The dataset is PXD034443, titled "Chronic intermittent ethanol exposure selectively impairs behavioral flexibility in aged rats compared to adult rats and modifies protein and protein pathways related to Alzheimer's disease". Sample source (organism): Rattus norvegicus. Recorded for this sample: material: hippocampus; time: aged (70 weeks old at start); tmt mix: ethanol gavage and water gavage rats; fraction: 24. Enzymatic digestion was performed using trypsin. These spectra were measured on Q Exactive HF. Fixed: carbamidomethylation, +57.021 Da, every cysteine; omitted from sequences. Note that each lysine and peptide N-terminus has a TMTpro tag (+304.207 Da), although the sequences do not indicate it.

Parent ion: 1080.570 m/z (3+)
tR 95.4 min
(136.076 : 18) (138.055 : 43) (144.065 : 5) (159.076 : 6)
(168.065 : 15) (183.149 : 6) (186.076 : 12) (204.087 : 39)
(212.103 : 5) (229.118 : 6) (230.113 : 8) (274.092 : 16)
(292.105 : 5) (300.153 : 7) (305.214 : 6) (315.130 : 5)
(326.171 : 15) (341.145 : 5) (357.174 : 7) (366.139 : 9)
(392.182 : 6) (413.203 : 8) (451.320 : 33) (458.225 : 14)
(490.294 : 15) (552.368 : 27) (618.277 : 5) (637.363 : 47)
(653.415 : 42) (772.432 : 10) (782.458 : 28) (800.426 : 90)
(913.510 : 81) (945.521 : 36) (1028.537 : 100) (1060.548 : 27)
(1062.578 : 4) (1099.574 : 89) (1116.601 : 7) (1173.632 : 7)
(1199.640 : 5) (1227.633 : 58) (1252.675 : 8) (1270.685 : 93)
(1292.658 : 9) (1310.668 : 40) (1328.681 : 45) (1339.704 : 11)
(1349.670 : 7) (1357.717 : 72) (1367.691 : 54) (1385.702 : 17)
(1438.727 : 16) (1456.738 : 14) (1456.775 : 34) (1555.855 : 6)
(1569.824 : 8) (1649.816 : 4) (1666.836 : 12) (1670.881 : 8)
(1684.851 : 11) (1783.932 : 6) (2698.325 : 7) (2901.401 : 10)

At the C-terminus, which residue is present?
It is lysine (K).

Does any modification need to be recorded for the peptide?
Nope.

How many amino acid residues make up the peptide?
It has 24 residues.

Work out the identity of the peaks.
1028.537 [b6], 1270.685 [y8], 800.426 [b4], 1099.574 [b7], 913.510 [b5], 1357.717 [y9], 1227.633 [b8], 1367.691 [b10-H2O], 637.363 [b3], 1328.681 [b9], 653.415 [y3], 1310.668 [b9-H2O], 945.521 [y5], 1456.775 [y10], 451.320 [y1], 782.458 [y4], 552.368 [y2], 1060.548 [y6], 136.076 [immonium Y], 1385.702 [b10], 1438.727 [b11-H2O], 490.294 [b2], 326.171 [PLD internal], 1456.738 [b11], 1666.836 [b13-H2O], 1339.704 [y9-H2O], 1684.851 [b13], 772.432 [a4], 230.113 [QT internal], 413.203 [SPLD internal], 1252.675 [y8-H2O], 1670.881 [y12], 1569.824 [b12], 1173.632 [y7], 357.174 [GALD internal], 300.153 [LDA internal], 229.118 [LD internal], 392.182 [YLD internal], 1555.855 [y11], 159.076 [TG internal], 1783.932 [b14], 305.214 [intact tag], 1199.640 [a8], 212.103 [QT-H2O internal], 315.130 [DAQ internal], 618.277 [PLDYE internal]

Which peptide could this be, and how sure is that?
GQFYLDAQTGALDVVSPLDYETTK [0.99]

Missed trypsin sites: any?
There are none.

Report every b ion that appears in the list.
b2, b3, b4, b5, b6, b7, b8, b9, b10, b11, b12, b13 and b14.

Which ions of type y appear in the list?
y1, y2, y3, y4, y5, y6, y7, y8, y9, y10, y11 and y12.